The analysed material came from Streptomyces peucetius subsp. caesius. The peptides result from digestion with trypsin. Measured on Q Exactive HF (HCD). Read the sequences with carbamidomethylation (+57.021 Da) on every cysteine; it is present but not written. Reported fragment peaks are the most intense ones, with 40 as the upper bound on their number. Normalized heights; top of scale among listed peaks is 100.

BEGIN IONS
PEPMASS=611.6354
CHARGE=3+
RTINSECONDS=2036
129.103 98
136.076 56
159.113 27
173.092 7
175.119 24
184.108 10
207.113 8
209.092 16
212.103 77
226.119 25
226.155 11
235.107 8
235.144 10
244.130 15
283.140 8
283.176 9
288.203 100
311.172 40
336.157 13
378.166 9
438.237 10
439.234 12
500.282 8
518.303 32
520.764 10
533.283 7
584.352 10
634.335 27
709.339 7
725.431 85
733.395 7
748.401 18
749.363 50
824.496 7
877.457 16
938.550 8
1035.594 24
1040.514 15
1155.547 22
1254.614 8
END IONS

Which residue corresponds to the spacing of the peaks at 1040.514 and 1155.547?
It works out to 115.033, which fits aspartate (D) (residue mass 115.027).

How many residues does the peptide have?
15 residues in total.

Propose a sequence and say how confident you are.
DKTAYVDYKDTNMLR
Certainty: 98%

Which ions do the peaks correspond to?
288.203: y2
136.076: imm(Y)
749.363: y6
634.335: y5
226.119: b2-H2O
175.119: y1
1155.547: y9
877.457: y7
244.130: b2
1040.514: y8
336.157: internal TAY
439.234: y7 2+
520.764: y8 2+
378.166: internal YVD
207.113: internal AY-CO
235.107: internal AY
1254.614: y10
533.283: y4
173.092: b3 2+
709.339: y11 2+

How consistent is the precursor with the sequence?
+3.8 ppm, based on a calculated m/z of 611.6331.